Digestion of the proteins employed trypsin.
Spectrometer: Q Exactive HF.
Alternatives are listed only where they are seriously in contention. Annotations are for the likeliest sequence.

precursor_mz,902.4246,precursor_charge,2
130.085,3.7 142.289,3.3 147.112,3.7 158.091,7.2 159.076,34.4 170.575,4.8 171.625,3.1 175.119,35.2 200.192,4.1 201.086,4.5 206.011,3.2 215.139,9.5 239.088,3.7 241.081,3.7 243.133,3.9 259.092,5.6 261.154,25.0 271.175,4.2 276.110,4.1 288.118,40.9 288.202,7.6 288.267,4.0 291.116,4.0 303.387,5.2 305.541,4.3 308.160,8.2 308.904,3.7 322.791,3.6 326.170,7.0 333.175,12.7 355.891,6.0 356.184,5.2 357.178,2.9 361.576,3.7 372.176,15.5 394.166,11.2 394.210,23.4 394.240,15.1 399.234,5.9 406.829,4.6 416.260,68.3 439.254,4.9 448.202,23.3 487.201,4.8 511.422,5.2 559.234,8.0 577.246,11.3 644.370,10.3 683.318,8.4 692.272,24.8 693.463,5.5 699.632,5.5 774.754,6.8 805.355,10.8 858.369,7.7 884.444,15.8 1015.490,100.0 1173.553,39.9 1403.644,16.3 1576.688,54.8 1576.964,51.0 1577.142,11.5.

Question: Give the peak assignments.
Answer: 1015.490 = y9, 288.118 = b3, 1173.553 = y11, 159.076 = b2, 692.272 = y6, 448.202 = y4, 1403.644 = y13, 333.175 = y3, 577.246 = y5, 805.355 = y7, 683.318 = internal PILDEN(deam), 559.234 = y5-H2O, 439.254 = internal PILD, 130.085 = y1-NH3, 147.112 = y1

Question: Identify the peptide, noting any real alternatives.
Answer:
1. SAELTEGTPILDEN(deam)GEK - 99%